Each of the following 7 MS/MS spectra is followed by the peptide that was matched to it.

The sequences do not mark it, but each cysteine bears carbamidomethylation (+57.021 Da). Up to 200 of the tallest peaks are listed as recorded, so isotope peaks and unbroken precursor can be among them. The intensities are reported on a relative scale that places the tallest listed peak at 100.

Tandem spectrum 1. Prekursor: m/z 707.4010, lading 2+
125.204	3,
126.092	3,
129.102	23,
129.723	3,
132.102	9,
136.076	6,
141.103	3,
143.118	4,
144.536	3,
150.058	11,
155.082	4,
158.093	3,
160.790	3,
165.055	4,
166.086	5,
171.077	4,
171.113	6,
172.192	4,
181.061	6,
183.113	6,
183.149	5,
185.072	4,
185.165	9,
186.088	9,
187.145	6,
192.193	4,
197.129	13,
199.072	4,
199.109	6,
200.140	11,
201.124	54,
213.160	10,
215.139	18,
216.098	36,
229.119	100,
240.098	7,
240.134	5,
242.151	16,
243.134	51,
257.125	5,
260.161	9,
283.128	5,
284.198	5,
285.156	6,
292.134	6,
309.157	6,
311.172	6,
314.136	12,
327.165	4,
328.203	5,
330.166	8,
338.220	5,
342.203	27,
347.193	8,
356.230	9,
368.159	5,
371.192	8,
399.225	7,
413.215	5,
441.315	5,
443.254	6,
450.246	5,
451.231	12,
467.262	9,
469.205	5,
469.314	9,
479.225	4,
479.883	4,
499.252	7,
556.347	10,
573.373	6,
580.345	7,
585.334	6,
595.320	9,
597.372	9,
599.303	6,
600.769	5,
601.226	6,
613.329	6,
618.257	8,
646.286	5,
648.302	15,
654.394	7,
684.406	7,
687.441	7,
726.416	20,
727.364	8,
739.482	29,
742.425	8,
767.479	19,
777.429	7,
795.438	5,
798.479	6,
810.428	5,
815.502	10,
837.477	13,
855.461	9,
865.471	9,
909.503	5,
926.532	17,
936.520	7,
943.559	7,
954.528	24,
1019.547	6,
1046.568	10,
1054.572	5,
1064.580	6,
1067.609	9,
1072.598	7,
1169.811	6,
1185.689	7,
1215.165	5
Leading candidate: VELEQGAKVISQL (0.99)
Cleavages seen: 10 of 12 | Species: Caenorhabditis elegans
Identified fragments: 229.119 (b(2)), 201.124 (a(2)), 243.134 (y(2)-NH3), 342.203 (b(3)), 954.528 (b(9)), 926.532 (y(9)-NH3), 242.151 (y(2)-H2O), 815.502 (y(8)), 855.461 (b(8)), 1067.609 (b(10)), 356.230 (int. GAKV), 132.102 (y(1)), 260.161 (y(2)), 727.364 (b(7)), 371.192 (int. LEQ), 347.193 (y(3)), 330.166 (y(3)-NH3), 936.520 (b(9)-H2O), 943.559 (y(9)), 687.441 (y(6)), 1072.598 (y(10)), 1185.689 (y(11)), 599.303 (b(5)), 443.254 (y(4)-NH3), 798.479 (y(8)-NH3), 257.125 (int. QGA)

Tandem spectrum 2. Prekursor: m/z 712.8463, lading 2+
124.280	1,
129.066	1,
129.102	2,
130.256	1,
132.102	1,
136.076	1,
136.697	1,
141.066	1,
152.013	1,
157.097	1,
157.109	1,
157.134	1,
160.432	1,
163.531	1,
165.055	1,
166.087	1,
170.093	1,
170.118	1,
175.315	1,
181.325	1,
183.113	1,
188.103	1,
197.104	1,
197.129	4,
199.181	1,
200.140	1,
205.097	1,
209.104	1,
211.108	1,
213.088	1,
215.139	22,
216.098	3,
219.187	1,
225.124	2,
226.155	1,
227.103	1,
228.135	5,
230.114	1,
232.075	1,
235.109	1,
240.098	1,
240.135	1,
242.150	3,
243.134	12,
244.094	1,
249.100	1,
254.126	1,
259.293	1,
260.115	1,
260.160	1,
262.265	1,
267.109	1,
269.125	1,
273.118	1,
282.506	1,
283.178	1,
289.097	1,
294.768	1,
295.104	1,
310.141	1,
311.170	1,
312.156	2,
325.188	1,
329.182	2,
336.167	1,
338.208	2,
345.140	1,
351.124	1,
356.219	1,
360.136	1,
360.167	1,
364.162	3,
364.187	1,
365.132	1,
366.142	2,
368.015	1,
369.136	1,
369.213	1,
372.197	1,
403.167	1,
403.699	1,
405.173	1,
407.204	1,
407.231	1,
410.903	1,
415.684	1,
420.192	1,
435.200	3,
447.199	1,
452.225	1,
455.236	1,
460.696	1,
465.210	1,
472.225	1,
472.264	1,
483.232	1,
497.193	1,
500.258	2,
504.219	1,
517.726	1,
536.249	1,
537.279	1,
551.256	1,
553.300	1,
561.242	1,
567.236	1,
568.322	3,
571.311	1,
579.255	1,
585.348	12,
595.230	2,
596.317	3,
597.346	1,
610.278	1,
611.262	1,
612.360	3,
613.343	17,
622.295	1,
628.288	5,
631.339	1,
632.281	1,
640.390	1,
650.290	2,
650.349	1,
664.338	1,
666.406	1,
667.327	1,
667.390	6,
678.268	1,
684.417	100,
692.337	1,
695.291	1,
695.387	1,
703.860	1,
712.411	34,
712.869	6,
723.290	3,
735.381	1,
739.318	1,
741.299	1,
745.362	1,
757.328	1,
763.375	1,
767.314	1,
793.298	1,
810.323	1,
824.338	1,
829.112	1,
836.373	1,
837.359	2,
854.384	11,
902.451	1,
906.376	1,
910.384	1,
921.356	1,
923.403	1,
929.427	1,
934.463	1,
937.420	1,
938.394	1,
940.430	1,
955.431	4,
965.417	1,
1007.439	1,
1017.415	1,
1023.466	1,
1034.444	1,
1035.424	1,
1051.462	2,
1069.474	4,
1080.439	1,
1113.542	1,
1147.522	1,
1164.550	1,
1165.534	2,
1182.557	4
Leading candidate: EILNTPEHACQL (0.99)
Cleavages seen: 10 of 11 | Species: Caenorhabditis elegans
Identified fragments: 215.139 (a(2)), 243.134 (b(2)), 854.384 (y(7)), 628.288 (y(5)), 1069.474 (y(9)), 1182.557 (y(10)), 955.431 (y(8)), 435.200 (int. PEHA), 242.150 (y(2)-H2O), 364.162 (int. PEH), 723.290 (int. PEHACQ), 225.124 (b(2)-H2O), 1051.462 (y(9)-H2O), 595.230 (int. PEHAC), 837.359 (y(7)-NH3), 329.182 (int. LNT), 338.208 (b(3)-H2O), 1165.534 (b(10)), 420.192 (y(3)), 497.193 (int. HACQ), 611.262 (y(5)-NH3), 553.300 (b(5)-H2O), 356.219 (b(3)), 132.102 (y(1)), 260.160 (y(2)), 937.420 (y(8)-H2O), 403.167 (y(3)-NH3), 757.328 (y(6)), 836.373 (y(7)-H2O), 1164.550 (y(10)-H2O), 739.318 (y(6)-H2O), 465.210 (int. TPEH), 311.170 (int. LNT-H2O), 1147.522 (b(10)-H2O), 571.311 (b(5)), 369.136 (int. HAC), 360.136 (int. ACQ), 650.349 (b(6)-H2O), 934.463 (b(8))

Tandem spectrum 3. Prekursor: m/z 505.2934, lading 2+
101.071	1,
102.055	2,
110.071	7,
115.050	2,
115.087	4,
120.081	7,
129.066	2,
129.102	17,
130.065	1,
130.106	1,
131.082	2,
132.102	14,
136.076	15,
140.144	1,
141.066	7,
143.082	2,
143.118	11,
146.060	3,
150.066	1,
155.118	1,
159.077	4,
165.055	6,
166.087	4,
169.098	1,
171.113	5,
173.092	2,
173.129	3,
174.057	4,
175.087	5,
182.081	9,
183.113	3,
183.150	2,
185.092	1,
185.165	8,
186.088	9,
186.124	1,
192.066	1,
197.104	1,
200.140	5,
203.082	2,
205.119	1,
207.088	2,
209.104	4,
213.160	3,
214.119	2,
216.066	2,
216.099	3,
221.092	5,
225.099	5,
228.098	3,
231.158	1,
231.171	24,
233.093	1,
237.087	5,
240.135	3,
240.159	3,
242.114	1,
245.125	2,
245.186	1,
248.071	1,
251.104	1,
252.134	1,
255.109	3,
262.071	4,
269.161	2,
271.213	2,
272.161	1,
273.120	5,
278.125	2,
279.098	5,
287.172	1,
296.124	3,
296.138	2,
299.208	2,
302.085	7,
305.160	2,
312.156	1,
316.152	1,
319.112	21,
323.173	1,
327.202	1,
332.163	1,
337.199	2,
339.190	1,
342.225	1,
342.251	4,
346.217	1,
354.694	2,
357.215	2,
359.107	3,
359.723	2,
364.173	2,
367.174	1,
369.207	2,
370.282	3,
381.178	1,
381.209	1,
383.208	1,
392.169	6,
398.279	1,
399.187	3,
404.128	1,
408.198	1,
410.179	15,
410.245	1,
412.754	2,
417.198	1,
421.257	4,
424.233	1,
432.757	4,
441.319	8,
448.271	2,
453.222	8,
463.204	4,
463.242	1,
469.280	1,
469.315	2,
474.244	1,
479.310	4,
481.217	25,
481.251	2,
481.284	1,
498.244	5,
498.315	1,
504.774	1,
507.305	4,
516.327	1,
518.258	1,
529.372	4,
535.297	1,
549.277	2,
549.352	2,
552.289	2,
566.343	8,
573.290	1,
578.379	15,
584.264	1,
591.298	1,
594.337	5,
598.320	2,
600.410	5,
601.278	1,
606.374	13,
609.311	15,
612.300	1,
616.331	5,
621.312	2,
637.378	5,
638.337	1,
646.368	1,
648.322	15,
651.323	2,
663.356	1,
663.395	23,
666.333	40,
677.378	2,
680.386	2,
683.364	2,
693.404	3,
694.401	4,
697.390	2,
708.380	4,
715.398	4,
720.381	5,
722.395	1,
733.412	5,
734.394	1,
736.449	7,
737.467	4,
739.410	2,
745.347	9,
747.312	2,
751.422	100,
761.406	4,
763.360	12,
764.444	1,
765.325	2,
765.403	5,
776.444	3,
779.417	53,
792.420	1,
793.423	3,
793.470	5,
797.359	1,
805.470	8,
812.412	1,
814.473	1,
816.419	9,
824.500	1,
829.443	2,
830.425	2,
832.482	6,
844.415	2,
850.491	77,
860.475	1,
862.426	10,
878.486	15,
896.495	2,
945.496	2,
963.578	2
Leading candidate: GGASHAKGIVL (0.99)
Cleavages seen: 9 of 10 | Species: Caenorhabditis elegans
Identified fragments: 751.422 (a(9)), 850.491 (a(10)), 779.417 (b(9)), 666.333 (b(8)), 481.217 (b(6)), 231.171 (y(2)), 410.179 (b(5)), 878.486 (b(10)), 609.311 (b(7)), 648.322 (b(8)-H2O), 132.102 (y(1)), 186.088 (b(3)), 453.222 (a(6)), 110.071 (immonium H), 392.169 (b(5)-H2O), 600.410 (y(6)), 273.120 (b(4)), 529.372 (y(5)), 737.467 (y(7)), 761.406 (b(9)-H2O), 463.204 (b(6)-H2O), 216.099 (int. GAS), 255.109 (b(4)-H2O), 213.160 (y(2)-H2O), 337.199 (int. HAK), 115.050 (b(2)), 412.754 (y(8)(2+)), 296.138 (int. ASH), 245.125 (a(4)), 305.160 (b(7)(2+)), 278.125 (int. ASH-H2O), 448.271 (y(9)(2+)), 299.208 (int. KGI), 638.337 (a(8)), 398.279 (int. KGIV), 424.233 (int. SHAK), 860.475 (b(10)-H2O), 381.209 (b(9)-H2O(2+)), 591.298 (b(7)-H2O), 824.500 (y(8)), 367.174 (int. ASHA)

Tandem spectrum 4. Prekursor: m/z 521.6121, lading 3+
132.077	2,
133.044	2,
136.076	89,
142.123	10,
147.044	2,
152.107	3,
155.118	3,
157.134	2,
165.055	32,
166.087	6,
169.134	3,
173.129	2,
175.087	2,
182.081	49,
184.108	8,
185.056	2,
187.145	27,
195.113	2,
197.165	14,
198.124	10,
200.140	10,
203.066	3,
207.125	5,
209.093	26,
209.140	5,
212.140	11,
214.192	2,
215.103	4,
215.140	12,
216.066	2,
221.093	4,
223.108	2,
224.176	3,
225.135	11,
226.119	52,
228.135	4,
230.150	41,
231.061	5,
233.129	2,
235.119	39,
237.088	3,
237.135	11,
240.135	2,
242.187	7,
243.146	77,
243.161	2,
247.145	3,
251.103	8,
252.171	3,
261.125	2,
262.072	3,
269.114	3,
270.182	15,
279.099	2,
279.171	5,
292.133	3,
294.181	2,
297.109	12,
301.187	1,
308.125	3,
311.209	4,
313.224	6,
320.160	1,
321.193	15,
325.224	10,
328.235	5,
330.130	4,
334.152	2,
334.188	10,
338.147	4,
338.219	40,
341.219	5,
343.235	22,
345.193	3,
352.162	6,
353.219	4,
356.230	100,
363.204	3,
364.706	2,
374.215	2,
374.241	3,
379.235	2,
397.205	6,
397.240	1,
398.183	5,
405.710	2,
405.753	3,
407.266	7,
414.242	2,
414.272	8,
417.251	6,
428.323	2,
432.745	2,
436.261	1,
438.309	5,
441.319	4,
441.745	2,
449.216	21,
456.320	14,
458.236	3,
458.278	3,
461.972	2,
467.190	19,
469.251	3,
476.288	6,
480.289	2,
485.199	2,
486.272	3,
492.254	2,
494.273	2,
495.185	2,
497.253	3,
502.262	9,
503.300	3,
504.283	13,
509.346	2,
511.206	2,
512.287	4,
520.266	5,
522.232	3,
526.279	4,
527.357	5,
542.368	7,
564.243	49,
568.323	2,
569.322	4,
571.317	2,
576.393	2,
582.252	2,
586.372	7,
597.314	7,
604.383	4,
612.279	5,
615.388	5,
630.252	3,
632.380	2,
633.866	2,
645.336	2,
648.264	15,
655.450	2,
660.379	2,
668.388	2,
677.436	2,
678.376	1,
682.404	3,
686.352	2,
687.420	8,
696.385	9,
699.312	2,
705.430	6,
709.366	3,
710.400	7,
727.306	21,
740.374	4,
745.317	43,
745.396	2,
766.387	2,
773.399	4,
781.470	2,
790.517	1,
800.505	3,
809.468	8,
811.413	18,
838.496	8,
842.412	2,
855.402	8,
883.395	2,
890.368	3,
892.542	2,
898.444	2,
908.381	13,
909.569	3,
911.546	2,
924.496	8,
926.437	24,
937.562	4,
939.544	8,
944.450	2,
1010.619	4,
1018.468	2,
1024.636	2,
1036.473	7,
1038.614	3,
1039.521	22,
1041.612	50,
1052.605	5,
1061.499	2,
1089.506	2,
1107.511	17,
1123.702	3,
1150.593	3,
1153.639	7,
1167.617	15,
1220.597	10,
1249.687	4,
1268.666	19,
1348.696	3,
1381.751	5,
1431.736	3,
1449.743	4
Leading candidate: ITKIAKYPHVDDY (0.99)
Cleavages seen: 11 of 12 | Species: Caenorhabditis elegans
Identified fragments: 136.076 (immonium Y), 182.081 (y(1)), 564.243 (int. PHVDD), 745.317 (y(6)), 187.145 (a(2)), 343.235 (b(3)), 727.306 (y(6)-H2O), 449.216 (int. PHVD), 467.190 (int. HVDD), 1107.511 (y(9)), 648.264 (y(5)), 456.320 (b(4)), 908.381 (y(7)), 215.140 (b(2)), 297.109 (y(2)), 325.224 (b(3)-H2O), 334.188 (int. PHV), 1220.597 (y(10)), 414.272 (int. TKIA), 1036.473 (y(8)), 313.224 (int. KIA), 352.162 (int. HVD), 476.288 (int. IAKY), 438.309 (b(4)-H2O), 527.357 (b(5)), 1381.751 (b(12)), 398.183 (int. YPH), 330.130 (int. VDD), 441.319 (int. KIAK), 526.279 (int. KYPH), 1249.687 (b(11)-NH3), 1449.743 (y(12)), 1431.736 (y(12)-H2O), 800.505 (b(7)-H2O), 1348.696 (y(11)), 497.253 (int. YPHV), 630.252 (y(5)-H2O), 890.368 (y(7)-H2O), 363.204 (int. AKY), 1089.506 (y(9)-H2O), 633.866 (b(11)(2+)), 655.450 (b(6)), 279.099 (y(2)-H2O), 509.346 (b(5)-H2O), 511.206 (y(4)), 1018.468 (y(8)-H2O), 428.323 (a(4))

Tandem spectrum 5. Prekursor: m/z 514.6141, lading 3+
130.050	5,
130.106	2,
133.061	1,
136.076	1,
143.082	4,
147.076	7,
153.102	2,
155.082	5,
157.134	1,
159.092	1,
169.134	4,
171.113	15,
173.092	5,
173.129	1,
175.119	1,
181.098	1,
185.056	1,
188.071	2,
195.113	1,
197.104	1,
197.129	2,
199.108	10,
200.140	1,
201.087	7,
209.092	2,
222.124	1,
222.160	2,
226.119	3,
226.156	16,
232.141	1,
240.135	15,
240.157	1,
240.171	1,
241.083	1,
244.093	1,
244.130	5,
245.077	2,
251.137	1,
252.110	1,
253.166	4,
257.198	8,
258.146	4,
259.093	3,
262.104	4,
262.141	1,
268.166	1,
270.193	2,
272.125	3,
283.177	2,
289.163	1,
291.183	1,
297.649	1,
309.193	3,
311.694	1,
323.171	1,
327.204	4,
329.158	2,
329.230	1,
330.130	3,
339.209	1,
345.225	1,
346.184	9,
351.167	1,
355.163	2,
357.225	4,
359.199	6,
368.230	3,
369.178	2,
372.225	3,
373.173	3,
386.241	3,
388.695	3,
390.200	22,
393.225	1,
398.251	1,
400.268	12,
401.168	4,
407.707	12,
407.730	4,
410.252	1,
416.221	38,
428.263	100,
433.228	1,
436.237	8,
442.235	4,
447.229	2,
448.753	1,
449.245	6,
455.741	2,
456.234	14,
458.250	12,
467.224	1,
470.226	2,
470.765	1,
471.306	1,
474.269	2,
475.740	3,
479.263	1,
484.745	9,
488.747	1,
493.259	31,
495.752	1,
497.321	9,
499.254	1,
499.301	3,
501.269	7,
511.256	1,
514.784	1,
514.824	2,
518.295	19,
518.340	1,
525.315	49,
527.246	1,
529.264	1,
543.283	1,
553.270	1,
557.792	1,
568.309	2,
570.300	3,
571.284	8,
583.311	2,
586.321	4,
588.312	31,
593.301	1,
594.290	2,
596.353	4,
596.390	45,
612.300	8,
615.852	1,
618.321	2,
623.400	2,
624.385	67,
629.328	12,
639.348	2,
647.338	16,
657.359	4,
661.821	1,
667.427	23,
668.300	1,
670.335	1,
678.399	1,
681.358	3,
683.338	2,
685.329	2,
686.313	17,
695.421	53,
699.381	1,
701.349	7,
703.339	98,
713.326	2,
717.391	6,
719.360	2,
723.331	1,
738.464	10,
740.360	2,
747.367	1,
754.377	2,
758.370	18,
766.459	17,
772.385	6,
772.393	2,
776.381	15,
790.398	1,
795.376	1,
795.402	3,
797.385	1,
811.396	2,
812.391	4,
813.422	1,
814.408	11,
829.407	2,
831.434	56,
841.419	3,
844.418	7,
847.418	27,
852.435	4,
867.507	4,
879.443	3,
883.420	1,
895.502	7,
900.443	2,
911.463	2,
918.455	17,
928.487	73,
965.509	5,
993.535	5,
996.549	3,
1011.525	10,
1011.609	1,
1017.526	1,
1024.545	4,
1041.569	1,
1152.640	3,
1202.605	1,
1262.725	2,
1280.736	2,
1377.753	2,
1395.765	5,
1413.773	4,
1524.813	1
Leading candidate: LRSAPVAAEEKKDQ (0.99)
Cleavages seen: 12 of 13 | Species: Caenorhabditis elegans
Identified fragments: 428.263 (b(4)), 624.385 (b(6)), 695.421 (b(7)), 525.315 (b(5)), 596.390 (a(6)), 847.418 (y(7)), 667.427 (a(7)), 390.200 (y(3)), 518.295 (y(4)), 758.370 (y(6)-H2O), 766.459 (b(8)), 918.455 (y(8)), 647.338 (y(5)), 776.381 (y(6)), 400.268 (a(4)), 629.328 (y(5)-H2O), 738.464 (a(8)), 497.321 (a(5)), 895.502 (b(9)), 147.076 (y(1)), 501.269 (y(4)-NH3), 1395.765 (b(13)), 130.050 (y(1)-NH3), 867.507 (a(9)), 253.166 (b(2)-NH3), 401.168 (int. AAEE), 1024.545 (b(10)), 357.225 (b(3)), 262.104 (y(2)), 272.125 (int. AAE), 373.173 (y(3)-NH3), 386.241 (int. EKK), 330.130 (int. AEE), 996.549 (a(10)), 1152.640 (b(11)), 368.230 (int. EKK-H2O), 372.225 (int. KKD), 388.695 (y(6)(2+)), 270.193 (b(2)), 1377.753 (b(13)-H2O), 1280.736 (b(12)), 829.407 (y(7)-H2O), 245.077 (y(2)-NH3), 900.443 (y(8)-H2O), 568.309 (b(11)-NH3(2+)), 1262.725 (b(12)-H2O), 1017.526 (y(9)), 557.792 (y(10)(2+)), 410.252 (b(4)-H2O), 268.166 (int. APV), 678.399 (b(7)-NH3), 329.230 (a(3)), 251.137 (y(4)-NH3(2+)), 244.093 (y(2)-H2O)

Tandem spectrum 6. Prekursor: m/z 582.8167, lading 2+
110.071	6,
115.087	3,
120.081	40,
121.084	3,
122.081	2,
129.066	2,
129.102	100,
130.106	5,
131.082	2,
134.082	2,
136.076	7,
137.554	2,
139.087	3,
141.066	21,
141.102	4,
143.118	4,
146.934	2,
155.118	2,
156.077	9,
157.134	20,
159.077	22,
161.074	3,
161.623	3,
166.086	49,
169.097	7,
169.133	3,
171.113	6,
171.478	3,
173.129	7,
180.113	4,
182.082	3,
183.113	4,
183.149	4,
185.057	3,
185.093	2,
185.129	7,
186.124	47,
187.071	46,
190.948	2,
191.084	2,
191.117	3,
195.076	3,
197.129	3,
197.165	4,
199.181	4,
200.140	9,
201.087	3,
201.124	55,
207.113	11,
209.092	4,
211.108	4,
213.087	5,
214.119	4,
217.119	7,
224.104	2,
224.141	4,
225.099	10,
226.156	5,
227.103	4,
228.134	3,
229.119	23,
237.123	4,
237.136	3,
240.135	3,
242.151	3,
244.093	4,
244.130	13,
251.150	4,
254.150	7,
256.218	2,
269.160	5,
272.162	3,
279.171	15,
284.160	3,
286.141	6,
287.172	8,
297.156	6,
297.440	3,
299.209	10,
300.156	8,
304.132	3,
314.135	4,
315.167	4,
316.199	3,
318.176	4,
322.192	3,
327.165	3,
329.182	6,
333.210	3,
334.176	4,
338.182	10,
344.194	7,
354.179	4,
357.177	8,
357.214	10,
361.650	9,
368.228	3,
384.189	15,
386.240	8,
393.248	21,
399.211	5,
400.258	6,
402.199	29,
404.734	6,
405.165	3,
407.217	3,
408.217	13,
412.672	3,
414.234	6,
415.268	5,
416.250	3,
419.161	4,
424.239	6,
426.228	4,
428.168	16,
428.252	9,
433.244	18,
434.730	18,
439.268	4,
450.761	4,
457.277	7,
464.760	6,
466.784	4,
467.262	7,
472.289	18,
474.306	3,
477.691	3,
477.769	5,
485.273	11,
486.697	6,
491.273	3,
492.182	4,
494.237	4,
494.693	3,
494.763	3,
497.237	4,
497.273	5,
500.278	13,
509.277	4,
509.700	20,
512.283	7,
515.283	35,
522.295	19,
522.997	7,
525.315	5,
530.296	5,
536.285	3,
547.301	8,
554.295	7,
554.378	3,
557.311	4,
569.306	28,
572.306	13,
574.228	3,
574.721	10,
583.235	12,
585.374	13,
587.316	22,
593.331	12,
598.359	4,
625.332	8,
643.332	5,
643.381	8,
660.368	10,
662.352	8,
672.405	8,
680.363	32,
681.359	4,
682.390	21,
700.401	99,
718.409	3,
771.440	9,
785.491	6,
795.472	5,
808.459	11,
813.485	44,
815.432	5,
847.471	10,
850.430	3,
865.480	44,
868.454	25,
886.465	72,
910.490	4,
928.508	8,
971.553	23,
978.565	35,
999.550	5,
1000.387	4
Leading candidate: ADLGKSAKDLF (0.99)
Cleavages seen: 10 of 10 | Species: Caenorhabditis elegans
Identified fragments: 886.465 (b(9)), 166.086 (y(1)), 187.071 (b(2)), 865.480 (y(8)), 120.081 (immonium F), 978.565 (y(9)), 680.363 (y(6)), 402.199 (int. SAKD), 868.454 (b(9)-H2O), 971.553 (a(10)), 159.077 (a(2)), 522.295 (y(4)), 433.244 (y(8)(2+)), 434.730 (b(9)-H2O(2+)), 279.171 (y(2)), 500.278 (b(10)(2+)), 572.306 (b(6)), 593.331 (y(5)), 485.273 (b(5)), 808.459 (y(7)), 299.209 (int. LGK), 847.471 (y(8)-H2O), 357.214 (int. KDL), 428.252 (int. AKDL), 771.440 (b(8)), 300.156 (b(3)), 547.301 (y(10)(2+)), 287.172 (int. KSA), 386.240 (int. LGKS), 625.332 (b(7)-H2O), 662.352 (y(6)-H2O), 357.177 (b(4)), 457.277 (a(5)), 554.295 (b(6)-H2O), 467.262 (b(5)-H2O), 344.194 (int. GKSA), 414.234 (int. DLGK), 286.141 (int. DLG), 424.239 (y(8)-H2O(2+)), 329.182 (a(4)), 404.734 (y(7)(2+)), 999.550 (b(10)), 269.160 (int. KSA-H2O), 415.268 (int. KSAK), 315.167 (int. AKD), 491.273 (b(10)-H2O(2+)), 272.162 (a(3)), 121.084 (immonium F M+1)

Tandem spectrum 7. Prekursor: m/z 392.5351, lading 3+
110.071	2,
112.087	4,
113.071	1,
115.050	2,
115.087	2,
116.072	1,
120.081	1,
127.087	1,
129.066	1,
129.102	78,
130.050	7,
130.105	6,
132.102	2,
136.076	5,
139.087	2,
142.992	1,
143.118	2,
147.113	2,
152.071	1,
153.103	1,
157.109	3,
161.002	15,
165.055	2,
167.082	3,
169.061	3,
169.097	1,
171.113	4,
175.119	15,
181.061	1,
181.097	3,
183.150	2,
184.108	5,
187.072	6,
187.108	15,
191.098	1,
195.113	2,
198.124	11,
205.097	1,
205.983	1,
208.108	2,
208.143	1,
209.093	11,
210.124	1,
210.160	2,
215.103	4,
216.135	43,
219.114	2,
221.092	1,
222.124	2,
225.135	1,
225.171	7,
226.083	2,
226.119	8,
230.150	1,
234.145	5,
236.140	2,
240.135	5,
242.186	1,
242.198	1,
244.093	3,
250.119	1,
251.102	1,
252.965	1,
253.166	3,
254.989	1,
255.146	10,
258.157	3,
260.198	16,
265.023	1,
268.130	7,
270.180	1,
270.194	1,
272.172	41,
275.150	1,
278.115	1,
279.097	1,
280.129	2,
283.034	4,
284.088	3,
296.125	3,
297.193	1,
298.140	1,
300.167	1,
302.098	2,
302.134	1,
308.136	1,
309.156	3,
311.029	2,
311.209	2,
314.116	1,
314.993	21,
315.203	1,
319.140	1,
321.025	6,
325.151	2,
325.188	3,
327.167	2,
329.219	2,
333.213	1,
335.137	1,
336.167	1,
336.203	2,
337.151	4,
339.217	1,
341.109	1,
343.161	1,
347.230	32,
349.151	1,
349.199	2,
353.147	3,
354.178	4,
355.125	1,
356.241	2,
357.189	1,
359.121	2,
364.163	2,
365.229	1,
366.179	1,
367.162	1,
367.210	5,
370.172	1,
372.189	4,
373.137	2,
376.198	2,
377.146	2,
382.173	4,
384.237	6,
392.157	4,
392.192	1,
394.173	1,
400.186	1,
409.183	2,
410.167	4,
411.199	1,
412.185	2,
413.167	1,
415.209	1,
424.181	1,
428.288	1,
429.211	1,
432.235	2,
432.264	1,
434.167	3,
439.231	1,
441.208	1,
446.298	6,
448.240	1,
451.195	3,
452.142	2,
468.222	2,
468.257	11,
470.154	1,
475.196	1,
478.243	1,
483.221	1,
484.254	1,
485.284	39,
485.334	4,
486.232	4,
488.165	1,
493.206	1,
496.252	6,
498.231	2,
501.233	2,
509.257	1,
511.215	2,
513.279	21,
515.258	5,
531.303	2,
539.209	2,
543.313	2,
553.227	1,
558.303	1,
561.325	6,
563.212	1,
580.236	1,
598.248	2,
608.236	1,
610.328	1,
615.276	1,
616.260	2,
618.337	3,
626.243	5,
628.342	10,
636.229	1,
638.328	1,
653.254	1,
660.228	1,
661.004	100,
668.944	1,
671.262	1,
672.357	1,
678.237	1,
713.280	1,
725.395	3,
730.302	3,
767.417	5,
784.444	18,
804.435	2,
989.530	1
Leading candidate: NKEGGEDVSKL (0.90)
Cleavages seen: 8 of 10 | Species: Caenorhabditis elegans
Identified fragments: 347.230 (y(3)), 260.198 (y(2)), 226.119 (b(2)-NH3), 561.325 (y(5)), 446.298 (y(4)), 486.232 (b(5)), 372.189 (b(3)), 354.178 (b(3)-H2O), 730.302 (b(7)), 132.102 (y(1)), 329.219 (y(3)-H2O), 412.185 (b(4)-NH3), 598.248 (b(6)-NH3), 543.313 (y(5)-H2O), 468.222 (b(5)-H2O), 428.288 (y(4)-H2O), 225.135 (b(2)-H2O), 672.357 (y(6)-H2O), 429.211 (b(4)), 411.199 (b(4)-H2O), 615.276 (b(6)), 113.071 (b(2)-H2O(2+)), 242.186 (y(2)-H2O), 713.280 (b(7)-NH3)

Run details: Taxonomy: Caenorhabditis elegans. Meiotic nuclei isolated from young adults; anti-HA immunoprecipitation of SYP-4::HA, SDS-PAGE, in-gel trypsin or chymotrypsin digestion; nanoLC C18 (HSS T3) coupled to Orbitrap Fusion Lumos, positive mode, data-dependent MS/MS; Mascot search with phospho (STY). Protein digestion was performed with chymotrypsin.